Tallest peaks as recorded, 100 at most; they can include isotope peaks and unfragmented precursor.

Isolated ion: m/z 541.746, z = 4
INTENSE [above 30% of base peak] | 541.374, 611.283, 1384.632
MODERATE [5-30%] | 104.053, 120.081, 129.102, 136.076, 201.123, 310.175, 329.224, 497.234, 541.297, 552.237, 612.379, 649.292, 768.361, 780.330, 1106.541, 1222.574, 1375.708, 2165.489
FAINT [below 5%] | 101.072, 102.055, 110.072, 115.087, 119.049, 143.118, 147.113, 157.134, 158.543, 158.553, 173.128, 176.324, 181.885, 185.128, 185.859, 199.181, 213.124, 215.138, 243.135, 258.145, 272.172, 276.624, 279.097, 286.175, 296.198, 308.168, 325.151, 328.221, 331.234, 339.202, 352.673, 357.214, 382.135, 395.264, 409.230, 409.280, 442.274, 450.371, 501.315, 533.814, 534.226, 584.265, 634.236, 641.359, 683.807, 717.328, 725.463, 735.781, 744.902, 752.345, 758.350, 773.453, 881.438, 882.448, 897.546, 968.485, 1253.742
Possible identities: {"DEHLGPHARMDEAWEQSR": "weak, 60%"}
Assigned peaks: imm(Q) 101.072; imm(E) 102.055; imm(M) 104.053; imm(H) 110.072; b5²⁺ 276.624; b6²⁺ 325.151; b3 382.135; b5-H2O 534.226; b5 552.237; b6 649.292

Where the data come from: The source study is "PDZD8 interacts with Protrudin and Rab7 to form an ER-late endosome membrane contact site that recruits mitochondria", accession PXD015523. Taxon: Homo sapiens. Experimental condition: strain: HCT116; material: cells; treatment: DSP crosslinking; extract: immunoprecipitation, on-bead tryptic digest. The peptides result from digestion with trypsin. The data come from Q Exactive Plus. Where isotope peaks gave a fragment's charge, it was converted to its singly charged m/z.